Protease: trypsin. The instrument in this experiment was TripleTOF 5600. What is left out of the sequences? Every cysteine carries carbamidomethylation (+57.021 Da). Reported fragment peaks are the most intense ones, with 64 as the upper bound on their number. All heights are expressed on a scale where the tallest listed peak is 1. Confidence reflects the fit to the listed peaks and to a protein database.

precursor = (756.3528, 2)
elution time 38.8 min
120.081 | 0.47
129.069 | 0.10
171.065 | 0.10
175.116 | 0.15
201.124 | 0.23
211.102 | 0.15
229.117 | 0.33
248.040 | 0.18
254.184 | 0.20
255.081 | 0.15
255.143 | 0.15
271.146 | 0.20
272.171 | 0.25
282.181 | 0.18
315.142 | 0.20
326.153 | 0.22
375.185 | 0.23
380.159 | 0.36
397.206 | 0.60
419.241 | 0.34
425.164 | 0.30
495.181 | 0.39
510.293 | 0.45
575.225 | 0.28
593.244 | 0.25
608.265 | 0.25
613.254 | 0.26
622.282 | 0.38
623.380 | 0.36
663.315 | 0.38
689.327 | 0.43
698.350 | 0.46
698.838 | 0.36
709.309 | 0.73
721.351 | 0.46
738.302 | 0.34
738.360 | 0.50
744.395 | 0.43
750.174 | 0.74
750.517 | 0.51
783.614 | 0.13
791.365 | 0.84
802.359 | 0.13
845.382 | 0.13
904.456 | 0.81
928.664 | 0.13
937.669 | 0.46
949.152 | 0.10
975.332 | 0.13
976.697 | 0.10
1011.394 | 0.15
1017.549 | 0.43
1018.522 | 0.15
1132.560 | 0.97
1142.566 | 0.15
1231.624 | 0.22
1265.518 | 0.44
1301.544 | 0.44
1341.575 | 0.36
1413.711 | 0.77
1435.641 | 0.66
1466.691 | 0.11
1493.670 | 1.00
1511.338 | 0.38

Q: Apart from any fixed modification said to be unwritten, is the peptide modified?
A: Reportable modification: yes; phosphorylation on S1.

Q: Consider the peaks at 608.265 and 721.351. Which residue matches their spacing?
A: The spacing comes out at 113.086. That corresponds to leucine or isoleucine (L/I), residue mass 113.084.

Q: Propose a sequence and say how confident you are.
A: S(ph)LVDLIQEDFPR (strong, 90%)

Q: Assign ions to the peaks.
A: 175.12 = y1, 272.17 = y2, 419.24 = y3, 663.32 = y5, 791.37 = y6, 904.46 = y7, 1017.55 = y8, 1132.56 = y9, 1231.62 = y10, 380.16 = b3, 495.18 = b4, 608.27 = b5, 721.35 = b6, 255.14 = y2-17, 282.18 = b3-98, 397.21 = b4-98, 510.29 = b5-98, 623.38 = b6-98, 1142.57 = b10-98, 120.08 = imm F

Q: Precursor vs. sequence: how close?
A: The calculated value is m/z 756.3607, and the resulting error is -10.5 ppm.